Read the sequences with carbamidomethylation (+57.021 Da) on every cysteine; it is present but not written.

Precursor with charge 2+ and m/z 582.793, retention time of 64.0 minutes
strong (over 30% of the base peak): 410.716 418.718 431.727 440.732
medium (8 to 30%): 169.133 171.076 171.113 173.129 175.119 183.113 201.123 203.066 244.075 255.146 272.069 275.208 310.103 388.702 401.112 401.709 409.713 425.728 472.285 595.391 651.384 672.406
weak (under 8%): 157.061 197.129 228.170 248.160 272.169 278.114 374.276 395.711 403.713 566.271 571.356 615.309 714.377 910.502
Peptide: (pyro)-QCEINYVKK, 0.90
Bonds covered: 5 of 8
From protein: Protein FRG1 (Frg1, P97376)
Taxon: Mus musculus
Neutral mass: 1163.571 Da
Stretches of unproven order: Q1-C2, N5-Y6
Labelled peaks: [(272.069, "b2"), (401.112, "b3"), (244.075, "a2"), (275.208, "y2"), (651.384, "y5"), (374.276, "y3")]

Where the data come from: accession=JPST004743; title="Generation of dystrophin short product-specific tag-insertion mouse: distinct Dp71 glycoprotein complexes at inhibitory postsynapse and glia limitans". The sample material stems from Mus musculus. The proteins had been digested by trypsin. Setup: Q Exactive, HCD.